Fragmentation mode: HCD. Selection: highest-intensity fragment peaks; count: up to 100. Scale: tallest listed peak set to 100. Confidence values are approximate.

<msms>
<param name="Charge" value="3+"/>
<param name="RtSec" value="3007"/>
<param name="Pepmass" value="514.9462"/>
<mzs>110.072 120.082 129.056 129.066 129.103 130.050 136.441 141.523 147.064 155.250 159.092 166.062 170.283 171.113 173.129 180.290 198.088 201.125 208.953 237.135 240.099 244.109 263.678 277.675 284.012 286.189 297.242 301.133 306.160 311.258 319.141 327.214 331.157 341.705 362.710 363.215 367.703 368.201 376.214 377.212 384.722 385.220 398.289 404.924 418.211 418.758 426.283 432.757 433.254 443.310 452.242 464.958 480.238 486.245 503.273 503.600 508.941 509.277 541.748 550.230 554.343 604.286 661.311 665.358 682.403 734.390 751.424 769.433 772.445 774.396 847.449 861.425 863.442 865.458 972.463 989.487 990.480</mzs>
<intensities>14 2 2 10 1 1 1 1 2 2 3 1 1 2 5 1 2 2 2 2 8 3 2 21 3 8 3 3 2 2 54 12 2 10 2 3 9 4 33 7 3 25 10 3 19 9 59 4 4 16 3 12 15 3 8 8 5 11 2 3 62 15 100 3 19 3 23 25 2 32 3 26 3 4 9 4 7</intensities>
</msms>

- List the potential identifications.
  RLGVQQSLGWVHY
Reliability: 99%

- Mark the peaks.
  110.072 imm(H), 159.092 imm(W), 171.113 LG internal, 173.129 SL-CO internal, 201.125 SL internal, 237.135 VH internal, 244.109 GW internal, 277.675 b5^2+, 301.133 y2-H2O, 319.141 y2, 327.214 b3, 331.157 y5^2+, 341.705 b6^2+, 376.214 b7-H2O^2+, 385.220 b7^2+, 398.289 a4, 418.211 y3, 426.283 b4, 432.757 b8-H2O^2+, 433.254 b8-NH3^2+, 480.238 GWVH internal, 486.245 y8-H2O^2+, 508.941 prec-H2O^3+, 554.343 b5, 604.286 y4, 661.311 y5, 682.403 b6, 751.424 b7-H2O, 769.433 b7, 774.396 y6, 861.425 y7, 972.463 y8-NH3, 989.487 y8

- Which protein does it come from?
  Cyclin-dependent kinases regulatory subunit 2 (CKS2, P33552), residues 45 to 57.